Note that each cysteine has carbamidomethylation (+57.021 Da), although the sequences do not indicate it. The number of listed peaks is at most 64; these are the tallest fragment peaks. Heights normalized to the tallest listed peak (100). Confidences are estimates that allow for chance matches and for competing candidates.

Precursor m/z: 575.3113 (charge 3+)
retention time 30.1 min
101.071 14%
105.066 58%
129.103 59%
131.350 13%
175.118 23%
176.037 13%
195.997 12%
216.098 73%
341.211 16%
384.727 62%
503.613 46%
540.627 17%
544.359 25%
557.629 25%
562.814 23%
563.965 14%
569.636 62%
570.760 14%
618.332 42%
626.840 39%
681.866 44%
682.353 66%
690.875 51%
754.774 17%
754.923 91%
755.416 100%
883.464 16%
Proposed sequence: SQKQQLQDSHQKIR, probability 0.99
Molecular formula: C71H122N26O24
Intensity explained: 67%
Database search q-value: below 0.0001
Precursor neutral mass: 1722.912 Da
Residues whose order the peaks leave open: S1-Q2, L6-Q7, Q11-I13
Assignments:
- 175.118: y(1)
- 544.359: y(4)
- 341.211: y(5)++
- 384.727: y(6)++
- 883.464: y(7)
- 562.814: y(9)++
- 626.840: y(10)++
- 690.875: y(11)++
- 754.923: y(12)++
- 503.613: y(12)+++
- 216.098: b(2)
- 618.332: y(10)-NH3++
- 681.866: y(11)-H2O++
- 682.353: y(11)-NH3++
- 569.636: precursor-NH3+++
- 101.071: imm Q

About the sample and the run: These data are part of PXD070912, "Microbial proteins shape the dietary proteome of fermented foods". Sample conditions: material: tempeh; extract: SDS lysate, S-Trap tryptic peptides. Protein cleavage by trypsin. Mass spectrometer Orbitrap Exploris 480, fragmentation HCD.